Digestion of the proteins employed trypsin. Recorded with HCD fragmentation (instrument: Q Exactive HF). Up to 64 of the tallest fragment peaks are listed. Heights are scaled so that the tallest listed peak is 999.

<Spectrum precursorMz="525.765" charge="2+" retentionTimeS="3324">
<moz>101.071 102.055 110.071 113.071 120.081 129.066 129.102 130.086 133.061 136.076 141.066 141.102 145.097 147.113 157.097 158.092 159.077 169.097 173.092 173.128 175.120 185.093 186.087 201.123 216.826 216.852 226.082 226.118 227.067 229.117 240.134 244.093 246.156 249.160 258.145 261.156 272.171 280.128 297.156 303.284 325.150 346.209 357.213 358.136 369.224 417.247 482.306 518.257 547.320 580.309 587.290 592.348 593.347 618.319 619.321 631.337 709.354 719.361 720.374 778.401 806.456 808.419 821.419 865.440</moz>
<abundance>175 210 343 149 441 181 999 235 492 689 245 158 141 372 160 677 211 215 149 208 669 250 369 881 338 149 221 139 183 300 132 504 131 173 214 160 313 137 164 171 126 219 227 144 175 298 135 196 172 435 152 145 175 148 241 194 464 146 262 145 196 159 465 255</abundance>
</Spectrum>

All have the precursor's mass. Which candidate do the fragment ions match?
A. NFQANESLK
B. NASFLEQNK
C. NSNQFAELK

It is B, NASFLEQNK.

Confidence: very strong
Peak labels:
immonium Q 101.071
immonium E 102.055
immonium F 120.081
y1-H2O 129.102
y1-NH3 130.086
y1 147.113
a2 158.092
b2 186.087
y2 261.156
y4 518.257
y5 631.337
y7 865.440